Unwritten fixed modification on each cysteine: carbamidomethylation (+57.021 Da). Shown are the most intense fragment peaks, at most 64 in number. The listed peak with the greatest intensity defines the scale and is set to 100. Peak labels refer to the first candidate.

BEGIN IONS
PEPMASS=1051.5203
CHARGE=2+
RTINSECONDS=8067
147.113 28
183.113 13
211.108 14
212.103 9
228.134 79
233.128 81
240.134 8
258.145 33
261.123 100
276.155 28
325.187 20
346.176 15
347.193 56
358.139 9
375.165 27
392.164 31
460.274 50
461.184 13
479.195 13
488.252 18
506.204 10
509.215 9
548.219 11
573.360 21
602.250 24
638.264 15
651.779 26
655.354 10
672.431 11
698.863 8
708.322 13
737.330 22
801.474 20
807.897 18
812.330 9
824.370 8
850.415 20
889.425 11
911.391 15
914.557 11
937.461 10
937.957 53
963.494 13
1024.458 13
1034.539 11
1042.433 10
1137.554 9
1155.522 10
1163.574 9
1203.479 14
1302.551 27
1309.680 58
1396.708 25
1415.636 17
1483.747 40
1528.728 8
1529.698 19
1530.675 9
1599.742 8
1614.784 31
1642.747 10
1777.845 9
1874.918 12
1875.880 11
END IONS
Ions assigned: none made
Proposed sequence: unassigned
Measured neutral mass: 2101.026 Da

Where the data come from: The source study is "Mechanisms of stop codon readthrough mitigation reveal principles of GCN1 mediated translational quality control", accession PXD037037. Species listed for the study: Caenorhabditis elegans and Homo sapiens. The sample was digested using trypsin. Run on Q Exactive HF, fragmented with HCD.